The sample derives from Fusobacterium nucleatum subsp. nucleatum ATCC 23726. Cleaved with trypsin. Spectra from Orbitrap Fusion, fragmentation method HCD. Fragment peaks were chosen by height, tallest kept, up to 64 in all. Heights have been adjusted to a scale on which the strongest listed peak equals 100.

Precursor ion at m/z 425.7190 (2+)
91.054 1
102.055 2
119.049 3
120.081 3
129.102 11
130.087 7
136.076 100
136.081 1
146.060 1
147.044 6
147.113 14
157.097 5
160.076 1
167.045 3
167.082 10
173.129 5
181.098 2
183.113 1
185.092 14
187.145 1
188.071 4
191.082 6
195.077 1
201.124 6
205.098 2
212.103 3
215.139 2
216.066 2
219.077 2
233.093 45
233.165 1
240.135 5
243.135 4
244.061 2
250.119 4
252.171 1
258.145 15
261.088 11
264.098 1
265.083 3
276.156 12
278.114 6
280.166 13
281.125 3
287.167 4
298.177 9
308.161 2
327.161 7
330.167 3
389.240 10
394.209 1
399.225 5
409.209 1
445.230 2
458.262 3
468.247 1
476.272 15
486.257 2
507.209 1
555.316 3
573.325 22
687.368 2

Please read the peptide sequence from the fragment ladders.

Converting the precursor at m/z 425.7190 (2+) to neutral mass gives 849.423 Da.

Reading the y ions from the C-terminus, with water plus a proton (19.018) as the start:
y1 147.113: +128.095 = K
y2 276.156: +129.043 = E
y3 389.240: +113.084 = L/I
y4 476.272: +87.032 = S
y5 573.325: +97.053 = P
y6 687.368: +114.043 = N
The gap from the last y ion to the whole peptide (MH+) is 163.06, which corresponds to Y

The spectrum is assigned to YNPSLEK, calculated mass 849.423 Da. The ladders do not distinguish L from I.

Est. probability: 99%
What each peak is:
* 147.113 = y1+
* 276.156 = y2+
* 389.240 = y3+
* 476.272 = y4+
* 573.325 = y5+
* 287.167 = y5++
* 687.368 = y6+
* 278.114 = b2+
* 129.102 = y1-H2O+
* 130.087 = y1-NH3+
* 258.145 = y2-H2O+
* 458.262 = y4-H2O+
* 555.316 = y5-H2O+
* 261.088 = b2-NH3+
* 250.119 = a2+
* 157.097 = int(PS-CO)
* 167.082 = int(PS-H2O)
* 173.129 = int(SL-CO)
* 183.113 = int(SL-H2O)
* 185.092 = int(PS)
* 201.124 = int(SL)
* 212.103 = int(NP)
* 215.139 = int(LE-CO)
* 243.135 = int(LE)
* 280.166 = int(PSL-H2O)
* 298.177 = int(PSL)
* 330.167 = int(SLE)
* 102.055 = immonium E
* 136.076 = immonium Y